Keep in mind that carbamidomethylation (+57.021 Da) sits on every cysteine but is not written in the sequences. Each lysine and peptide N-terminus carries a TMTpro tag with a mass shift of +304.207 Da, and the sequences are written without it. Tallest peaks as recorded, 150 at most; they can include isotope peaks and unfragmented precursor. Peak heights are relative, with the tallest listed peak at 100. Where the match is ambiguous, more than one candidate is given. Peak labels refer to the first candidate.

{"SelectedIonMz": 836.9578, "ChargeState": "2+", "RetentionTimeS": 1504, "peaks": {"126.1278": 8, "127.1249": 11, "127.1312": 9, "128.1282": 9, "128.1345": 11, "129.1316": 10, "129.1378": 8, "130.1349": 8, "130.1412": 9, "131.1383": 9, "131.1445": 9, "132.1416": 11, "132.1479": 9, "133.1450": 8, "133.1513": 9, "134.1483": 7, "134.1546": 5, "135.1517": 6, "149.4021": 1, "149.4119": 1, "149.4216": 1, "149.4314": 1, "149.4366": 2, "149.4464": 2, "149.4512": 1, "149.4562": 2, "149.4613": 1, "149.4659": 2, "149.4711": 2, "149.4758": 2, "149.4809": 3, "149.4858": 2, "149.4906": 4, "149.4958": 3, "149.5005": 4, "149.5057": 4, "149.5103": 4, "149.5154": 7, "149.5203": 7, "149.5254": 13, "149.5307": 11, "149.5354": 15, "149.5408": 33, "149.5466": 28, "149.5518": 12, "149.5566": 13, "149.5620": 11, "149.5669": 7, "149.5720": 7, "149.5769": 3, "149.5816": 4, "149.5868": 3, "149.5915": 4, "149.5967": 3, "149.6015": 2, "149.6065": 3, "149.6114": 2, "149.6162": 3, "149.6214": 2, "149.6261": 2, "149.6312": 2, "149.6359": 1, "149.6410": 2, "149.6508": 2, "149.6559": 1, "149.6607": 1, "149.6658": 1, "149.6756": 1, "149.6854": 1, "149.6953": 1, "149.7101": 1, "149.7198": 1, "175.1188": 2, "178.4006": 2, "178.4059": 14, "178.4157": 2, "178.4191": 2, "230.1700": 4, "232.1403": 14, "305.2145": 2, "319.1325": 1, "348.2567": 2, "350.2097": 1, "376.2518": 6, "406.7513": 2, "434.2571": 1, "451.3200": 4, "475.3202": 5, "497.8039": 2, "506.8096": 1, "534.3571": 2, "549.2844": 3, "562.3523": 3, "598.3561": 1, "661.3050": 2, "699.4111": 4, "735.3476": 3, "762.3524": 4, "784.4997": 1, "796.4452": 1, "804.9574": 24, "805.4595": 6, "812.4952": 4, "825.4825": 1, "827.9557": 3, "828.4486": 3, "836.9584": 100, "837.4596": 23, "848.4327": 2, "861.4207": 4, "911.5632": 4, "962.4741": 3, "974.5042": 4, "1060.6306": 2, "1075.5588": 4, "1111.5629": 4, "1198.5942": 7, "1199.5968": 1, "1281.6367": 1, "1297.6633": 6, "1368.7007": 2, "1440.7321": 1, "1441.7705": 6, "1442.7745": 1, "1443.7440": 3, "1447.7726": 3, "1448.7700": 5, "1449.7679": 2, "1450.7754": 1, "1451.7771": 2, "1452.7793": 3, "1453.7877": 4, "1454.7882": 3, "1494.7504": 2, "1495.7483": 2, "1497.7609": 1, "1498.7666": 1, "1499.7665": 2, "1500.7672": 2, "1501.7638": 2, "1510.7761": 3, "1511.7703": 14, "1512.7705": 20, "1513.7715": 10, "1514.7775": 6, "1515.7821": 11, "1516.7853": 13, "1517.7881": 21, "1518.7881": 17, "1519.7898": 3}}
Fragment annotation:
* 175.1188 = y1
* 232.1403 = y2
* 661.3050 = y5
* 762.3524 = y6
* 861.4207 = y7
* 974.5042 = y8
* 1111.5629 = y9
* 1198.5942 = y10
* 1297.6633 = y11
* 376.2518 = b1
* 475.3202 = b2
* 562.3523 = b3
* 699.4111 = b4
* 812.4952 = b5
* 911.5632 = b6
* 506.8096 = b7²⁺
* 1441.7705 = b10
* 497.8039 = b7-H2O²⁺
* 348.2567 = a1
* 534.3571 = a3
* 784.4997 = a5
* 827.9557 = parent-H2O²⁺
* 836.9584 = parent²⁺
* 305.2145 = whole tag
* 126.1278 = tag reporter
* 127.1249 = tag reporter
* 127.1312 = tag reporter
* 128.1282 = tag reporter
* 128.1345 = tag reporter
* 129.1316 = tag reporter
* 129.1378 = tag reporter
* 130.1349 = tag reporter
* 130.1412 = tag reporter
* 131.1383 = tag reporter
* 131.1445 = tag reporter
* 132.1416 = tag reporter
* 132.1479 = tag reporter
* 133.1450 = tag reporter
* 133.1513 = tag reporter
* 134.1483 = tag reporter
* 134.1546 = tag reporter
* 135.1517 = tag reporter
* 837.4596 = parent²⁺+i
* 1199.5968 = y10+i
* 1442.7745 = b10+i
Proposed peptide: AVSHLVTWQDGR
ID confidence: 99%
Other candidates: -
Mods: only the fixed ones
Formula: C68[13C]7H118N20[15N]2O21
Calculated mass: 1671.9017 Da
Error: -0.4 ppm
Explained intensity: 43%
Cleavages seen: 9 of 11
Species: Homo sapiens

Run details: Organism(s): Homo sapiens. The sample: strain: HCT116; material: cell lysate; extract: soluble fraction after 48-58 °C heat gradient; multiplexed treatments: water control, O-acetyl-ADP-ribose, ADP-ribose, nicotinamide, NAD, AMP (1 mM each). The peptides come from proteins digested with trypsin. Spectra were recorded on Orbitrap Fusion Lumos using HCD fragmentation.